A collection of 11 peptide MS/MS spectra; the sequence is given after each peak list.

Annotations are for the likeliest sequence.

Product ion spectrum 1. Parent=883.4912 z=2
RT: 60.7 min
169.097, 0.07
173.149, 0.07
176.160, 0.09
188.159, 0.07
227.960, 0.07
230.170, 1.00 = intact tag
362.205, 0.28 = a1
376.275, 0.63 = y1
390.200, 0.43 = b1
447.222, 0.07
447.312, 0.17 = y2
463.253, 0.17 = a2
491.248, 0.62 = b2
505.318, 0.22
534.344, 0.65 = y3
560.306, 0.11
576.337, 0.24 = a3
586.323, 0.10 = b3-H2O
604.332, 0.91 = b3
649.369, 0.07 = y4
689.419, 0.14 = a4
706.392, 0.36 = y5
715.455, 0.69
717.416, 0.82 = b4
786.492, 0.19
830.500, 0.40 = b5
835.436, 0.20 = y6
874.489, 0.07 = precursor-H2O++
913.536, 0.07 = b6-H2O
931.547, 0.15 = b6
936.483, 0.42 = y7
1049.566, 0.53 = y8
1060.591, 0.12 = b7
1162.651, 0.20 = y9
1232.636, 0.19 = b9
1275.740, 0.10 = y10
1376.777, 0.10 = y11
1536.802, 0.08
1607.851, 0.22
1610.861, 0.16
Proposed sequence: (+229.16)-C(+57.02)TLILTEGDSAK(+229.16) (confident, 99%)
Precursor mass error: -1.1 ppm | Intensity explained: 81% | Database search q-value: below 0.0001

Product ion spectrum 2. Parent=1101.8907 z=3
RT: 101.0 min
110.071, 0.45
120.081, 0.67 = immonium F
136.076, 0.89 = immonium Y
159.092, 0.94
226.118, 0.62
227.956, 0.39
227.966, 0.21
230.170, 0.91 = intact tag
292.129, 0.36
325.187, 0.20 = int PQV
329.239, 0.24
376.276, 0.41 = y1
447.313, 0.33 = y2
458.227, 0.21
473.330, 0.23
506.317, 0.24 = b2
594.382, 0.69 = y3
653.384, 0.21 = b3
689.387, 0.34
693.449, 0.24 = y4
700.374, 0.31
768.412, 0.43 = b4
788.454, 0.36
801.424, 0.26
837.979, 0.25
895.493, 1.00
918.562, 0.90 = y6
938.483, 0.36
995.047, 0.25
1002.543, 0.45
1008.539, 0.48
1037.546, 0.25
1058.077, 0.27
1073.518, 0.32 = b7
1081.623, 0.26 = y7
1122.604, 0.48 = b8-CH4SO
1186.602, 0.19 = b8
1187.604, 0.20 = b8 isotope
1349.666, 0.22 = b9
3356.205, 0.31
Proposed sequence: (+229.16)-LYFDM(+15.99)GTLYQSFANYYYPQVFAK(+229.16) (confident, 99%)
Precursor mass error: +3.0 ppm | Intensity explained: 48% | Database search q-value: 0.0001

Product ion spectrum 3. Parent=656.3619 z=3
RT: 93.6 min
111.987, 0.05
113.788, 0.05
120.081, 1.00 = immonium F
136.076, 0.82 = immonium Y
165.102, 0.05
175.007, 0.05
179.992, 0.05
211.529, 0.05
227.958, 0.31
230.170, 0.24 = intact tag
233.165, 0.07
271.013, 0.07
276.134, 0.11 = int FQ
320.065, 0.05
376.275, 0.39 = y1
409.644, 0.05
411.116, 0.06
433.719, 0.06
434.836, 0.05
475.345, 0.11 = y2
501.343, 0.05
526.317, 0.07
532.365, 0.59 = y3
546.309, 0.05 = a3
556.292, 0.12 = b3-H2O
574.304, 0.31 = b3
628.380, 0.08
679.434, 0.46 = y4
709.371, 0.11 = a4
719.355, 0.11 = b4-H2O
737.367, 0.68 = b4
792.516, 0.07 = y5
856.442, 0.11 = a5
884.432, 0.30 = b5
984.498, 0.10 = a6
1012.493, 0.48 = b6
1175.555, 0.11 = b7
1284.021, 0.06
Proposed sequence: (+229.16)-QESYFQYLFGVK(+229.16) (confident, 99%)
Precursor mass error: +1.7 ppm | Intensity explained: 83% | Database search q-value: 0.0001

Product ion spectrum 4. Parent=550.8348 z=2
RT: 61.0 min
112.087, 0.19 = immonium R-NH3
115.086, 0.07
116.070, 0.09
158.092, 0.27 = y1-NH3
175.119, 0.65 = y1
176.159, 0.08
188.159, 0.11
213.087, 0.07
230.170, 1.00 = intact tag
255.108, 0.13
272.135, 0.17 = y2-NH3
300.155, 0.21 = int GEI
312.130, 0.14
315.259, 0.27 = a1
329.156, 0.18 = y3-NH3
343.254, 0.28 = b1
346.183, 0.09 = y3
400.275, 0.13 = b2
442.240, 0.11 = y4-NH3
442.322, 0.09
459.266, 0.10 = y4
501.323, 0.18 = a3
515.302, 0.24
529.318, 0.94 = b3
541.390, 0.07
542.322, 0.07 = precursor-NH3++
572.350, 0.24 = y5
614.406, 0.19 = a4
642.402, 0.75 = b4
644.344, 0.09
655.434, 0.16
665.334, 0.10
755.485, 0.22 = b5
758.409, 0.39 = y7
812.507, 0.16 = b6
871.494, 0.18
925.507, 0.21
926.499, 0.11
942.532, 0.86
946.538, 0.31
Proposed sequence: (+229.16)-LGEIIGNR (confident, 99%)
Precursor mass error: -0.2 ppm | Intensity explained: 69% | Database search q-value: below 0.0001

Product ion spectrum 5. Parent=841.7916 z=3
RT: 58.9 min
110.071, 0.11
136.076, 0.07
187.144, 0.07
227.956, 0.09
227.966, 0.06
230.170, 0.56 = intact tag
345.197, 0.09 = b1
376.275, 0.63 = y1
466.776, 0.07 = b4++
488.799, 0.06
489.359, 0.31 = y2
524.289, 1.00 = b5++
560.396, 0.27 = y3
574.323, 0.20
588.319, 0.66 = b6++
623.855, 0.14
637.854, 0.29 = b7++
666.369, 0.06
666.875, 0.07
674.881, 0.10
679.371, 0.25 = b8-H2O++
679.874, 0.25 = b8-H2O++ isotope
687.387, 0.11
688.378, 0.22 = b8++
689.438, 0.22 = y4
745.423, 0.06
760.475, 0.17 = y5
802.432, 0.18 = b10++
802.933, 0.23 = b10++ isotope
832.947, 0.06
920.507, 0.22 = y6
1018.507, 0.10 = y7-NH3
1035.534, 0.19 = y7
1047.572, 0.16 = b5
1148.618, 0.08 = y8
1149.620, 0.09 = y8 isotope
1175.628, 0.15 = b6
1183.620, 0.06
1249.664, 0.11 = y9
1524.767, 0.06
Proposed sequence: (+229.16)-DK(+229.16)TEDQVTIDC(+57.02)AEAIK(+229.16) (confident, 99%)
Precursor mass error: +0.9 ppm | Intensity explained: 82% | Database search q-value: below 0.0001

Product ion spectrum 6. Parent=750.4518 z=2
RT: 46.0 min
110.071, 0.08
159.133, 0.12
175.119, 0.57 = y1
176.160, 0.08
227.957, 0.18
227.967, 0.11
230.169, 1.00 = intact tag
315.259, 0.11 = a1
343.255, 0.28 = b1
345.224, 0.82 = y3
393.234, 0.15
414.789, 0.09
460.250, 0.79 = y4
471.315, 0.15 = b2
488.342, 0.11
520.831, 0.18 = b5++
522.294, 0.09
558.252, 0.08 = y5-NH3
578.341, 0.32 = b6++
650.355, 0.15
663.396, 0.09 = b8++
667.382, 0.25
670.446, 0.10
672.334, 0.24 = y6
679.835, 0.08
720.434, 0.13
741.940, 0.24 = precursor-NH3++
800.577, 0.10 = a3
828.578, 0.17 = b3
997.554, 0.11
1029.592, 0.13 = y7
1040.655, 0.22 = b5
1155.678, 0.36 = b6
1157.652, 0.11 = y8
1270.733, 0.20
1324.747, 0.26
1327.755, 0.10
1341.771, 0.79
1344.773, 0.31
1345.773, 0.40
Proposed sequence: (+229.16)-LQK(+229.16)PDDVAR (confident, 99%)
Precursor mass error: +1.1 ppm | Intensity explained: 61% | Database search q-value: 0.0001

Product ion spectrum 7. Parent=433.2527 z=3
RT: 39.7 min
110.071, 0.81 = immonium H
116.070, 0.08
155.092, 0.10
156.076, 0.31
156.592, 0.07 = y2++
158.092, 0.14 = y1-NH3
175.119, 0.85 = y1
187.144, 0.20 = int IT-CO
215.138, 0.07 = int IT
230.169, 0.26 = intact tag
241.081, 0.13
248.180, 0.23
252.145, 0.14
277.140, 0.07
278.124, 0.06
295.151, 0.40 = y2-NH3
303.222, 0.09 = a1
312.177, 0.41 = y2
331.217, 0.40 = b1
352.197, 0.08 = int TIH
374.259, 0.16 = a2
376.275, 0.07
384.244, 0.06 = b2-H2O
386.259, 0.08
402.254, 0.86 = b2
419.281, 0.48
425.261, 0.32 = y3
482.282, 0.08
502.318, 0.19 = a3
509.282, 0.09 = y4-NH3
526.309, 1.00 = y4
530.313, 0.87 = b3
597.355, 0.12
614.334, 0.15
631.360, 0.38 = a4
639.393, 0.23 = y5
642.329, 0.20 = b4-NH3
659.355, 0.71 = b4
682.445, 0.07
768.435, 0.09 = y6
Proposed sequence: (+229.16)-TAQEITIHR (confident, 99%)
Precursor mass error: +0.8 ppm | Intensity explained: 80% | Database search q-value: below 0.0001

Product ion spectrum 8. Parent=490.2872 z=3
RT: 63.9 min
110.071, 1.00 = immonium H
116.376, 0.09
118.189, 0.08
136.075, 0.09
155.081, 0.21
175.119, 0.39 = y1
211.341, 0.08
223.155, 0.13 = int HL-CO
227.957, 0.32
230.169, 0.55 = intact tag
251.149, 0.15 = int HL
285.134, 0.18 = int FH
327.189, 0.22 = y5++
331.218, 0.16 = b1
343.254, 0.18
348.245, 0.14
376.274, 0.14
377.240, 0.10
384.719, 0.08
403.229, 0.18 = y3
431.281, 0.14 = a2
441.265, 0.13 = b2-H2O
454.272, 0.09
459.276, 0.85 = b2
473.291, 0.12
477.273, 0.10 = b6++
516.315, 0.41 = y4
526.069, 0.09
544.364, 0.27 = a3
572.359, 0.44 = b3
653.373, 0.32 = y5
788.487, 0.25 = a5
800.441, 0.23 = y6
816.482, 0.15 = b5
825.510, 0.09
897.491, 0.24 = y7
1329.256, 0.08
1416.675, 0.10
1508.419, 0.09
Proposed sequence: (+229.16)-TQLPFHLVER (confident, 99%)
Precursor mass error: -0.2 ppm | Intensity explained: 75% | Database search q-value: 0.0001

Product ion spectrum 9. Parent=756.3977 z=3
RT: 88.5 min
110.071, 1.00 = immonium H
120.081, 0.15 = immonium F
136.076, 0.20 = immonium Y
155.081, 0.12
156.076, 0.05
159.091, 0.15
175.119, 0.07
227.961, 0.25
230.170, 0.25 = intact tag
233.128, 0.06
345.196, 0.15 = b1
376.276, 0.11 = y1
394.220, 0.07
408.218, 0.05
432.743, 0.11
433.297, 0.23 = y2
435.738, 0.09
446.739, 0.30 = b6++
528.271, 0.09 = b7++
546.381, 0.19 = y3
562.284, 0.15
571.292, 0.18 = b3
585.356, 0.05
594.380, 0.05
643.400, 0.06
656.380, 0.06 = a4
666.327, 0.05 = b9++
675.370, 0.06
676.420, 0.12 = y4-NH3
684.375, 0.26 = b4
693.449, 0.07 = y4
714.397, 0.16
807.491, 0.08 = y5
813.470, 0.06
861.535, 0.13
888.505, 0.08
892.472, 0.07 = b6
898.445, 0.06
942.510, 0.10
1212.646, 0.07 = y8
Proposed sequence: (+229.16)-DPELAHYFEENFLGK(+229.16) (confident, 99%)
Precursor mass error: +1.6 ppm | Intensity explained: 64% | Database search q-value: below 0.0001

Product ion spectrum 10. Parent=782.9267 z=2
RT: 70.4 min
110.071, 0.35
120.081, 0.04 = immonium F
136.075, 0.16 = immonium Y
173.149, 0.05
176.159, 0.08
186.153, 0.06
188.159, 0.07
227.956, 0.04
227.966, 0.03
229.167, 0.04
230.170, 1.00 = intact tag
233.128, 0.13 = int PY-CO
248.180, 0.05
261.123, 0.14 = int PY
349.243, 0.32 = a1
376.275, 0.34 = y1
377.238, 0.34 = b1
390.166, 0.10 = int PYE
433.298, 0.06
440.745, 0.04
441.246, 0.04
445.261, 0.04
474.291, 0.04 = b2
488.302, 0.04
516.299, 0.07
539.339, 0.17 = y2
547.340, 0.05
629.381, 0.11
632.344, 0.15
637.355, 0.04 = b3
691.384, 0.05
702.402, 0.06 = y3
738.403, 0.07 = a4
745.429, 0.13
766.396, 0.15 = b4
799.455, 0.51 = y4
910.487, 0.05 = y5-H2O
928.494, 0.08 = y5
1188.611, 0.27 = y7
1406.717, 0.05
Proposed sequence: (+229.16)-FPYEPYYK(+229.16) (confident, 99%)
Precursor mass error: +0.6 ppm | Intensity explained: 72% | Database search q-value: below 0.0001

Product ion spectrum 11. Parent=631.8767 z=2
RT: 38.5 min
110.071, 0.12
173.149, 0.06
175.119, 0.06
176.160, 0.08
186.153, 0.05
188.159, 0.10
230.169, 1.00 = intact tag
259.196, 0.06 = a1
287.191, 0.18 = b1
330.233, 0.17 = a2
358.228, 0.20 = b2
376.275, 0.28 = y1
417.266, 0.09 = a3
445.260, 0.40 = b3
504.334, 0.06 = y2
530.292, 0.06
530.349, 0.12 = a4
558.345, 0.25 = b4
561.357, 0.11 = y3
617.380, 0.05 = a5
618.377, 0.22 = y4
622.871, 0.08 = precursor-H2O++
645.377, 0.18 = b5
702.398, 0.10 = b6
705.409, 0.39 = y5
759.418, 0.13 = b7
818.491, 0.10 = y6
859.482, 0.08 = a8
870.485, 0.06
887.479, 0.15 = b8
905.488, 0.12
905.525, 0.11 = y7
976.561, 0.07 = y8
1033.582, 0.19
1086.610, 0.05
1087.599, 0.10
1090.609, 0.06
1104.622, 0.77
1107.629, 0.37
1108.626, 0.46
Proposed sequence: (+229.16)-GASLSGGQK(+229.16) (confident, 99%)
Precursor mass error: -0.6 ppm | Intensity explained: 63% | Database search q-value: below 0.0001

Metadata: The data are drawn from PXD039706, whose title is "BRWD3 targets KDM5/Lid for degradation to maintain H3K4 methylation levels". This one is from Drosophila melanogaster. Sample conditions: material: embryos; time: 18-24 h after egg laying; extract: anti-HA immunoprecipitation; mixed conditions: BRWD3-HA IP and Oregon-R control IP, 3 replicates each. enzyme=trypsin. The peptide ions were fragmented by HCD; the mass spectrometer was Orbitrap Fusion.